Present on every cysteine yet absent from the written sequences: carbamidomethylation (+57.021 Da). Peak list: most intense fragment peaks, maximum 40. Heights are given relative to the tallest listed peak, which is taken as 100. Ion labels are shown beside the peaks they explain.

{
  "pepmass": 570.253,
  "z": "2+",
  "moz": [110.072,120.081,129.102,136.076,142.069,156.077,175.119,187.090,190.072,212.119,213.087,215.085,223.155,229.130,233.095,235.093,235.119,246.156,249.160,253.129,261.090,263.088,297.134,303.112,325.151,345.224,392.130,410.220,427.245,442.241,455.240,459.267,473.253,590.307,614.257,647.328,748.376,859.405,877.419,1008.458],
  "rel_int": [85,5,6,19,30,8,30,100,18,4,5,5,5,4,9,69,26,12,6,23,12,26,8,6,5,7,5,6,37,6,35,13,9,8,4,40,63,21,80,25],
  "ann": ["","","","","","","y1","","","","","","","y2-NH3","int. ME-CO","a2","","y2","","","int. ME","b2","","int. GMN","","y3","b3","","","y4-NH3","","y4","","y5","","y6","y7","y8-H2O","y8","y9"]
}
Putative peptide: MMETGMNVAR - 0.99
Mods: none | Monoisotopic mass: 1138.4933 Da | Explained intensity: 49% | Bond coverage: 9 of 9 | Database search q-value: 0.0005 | Residues whose order the peaks leave open: none

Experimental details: Species listed for the study: Spodoptera frugiperda and Trichoplusia ni. Sample conditions: strain: Sf21; material: cells; extract: tryptic peptides, high pH reversed-phase prefractionated; method: MaxQuant Andromeda peak list, HCD FTMS. Digestion enzyme: trypsin. Processing: isotope clusters collapsed and converted to charge 1; other peaks left as measured.